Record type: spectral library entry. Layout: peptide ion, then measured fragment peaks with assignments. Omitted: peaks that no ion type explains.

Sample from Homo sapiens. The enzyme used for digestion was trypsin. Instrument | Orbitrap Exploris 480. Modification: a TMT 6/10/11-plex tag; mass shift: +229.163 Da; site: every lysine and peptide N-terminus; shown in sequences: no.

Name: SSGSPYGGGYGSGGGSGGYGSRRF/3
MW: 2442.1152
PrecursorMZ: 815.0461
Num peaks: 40
136.0742 86 imm(Y)
145.0591 7 int. SG
193.0950 12 int. YG-CO
221.0905 9 int. YG
230.1677 52 tag ion
233.1258 18 int. PY-CO
261.1204 6 int. PY
289.2042 6 a1
317.1987 12 b1
318.1411 5 int. PYG
404.2293 8 b2
461.2508 20 b3
520.2872 30 a4
530.2720 32 b4-H2O
548.2820 100 b4
605.3091 14 y5-NH3
627.3228 8 b5-H2O
645.3394 12 b5
768.3733 7 y6-NH3
780.4013 21 a6
808.3970 18 b6
825.3919 8 y7-NH3
865.4151 18 b7
882.4128 17 y8-NH3
922.4373 25 b8
951.4587 8 a9
969.4458 12 y9-NH3
979.4584 50 b9
1026.4667 12 y10-NH3
1083.4841 16 y11-NH3
1140.5062 28 y12-NH3
1157.5331 9 y12
1227.5353 17 y13-NH3
1284.5597 36 y14-NH3
1301.5758 11 y14
1447.6182 7 y15-NH3
1561.6677 8 y17-NH3
1618.6858 26 y18-NH3
1878.7880 10 b20
1895.8156 16 y20
Conf.: firm, 99%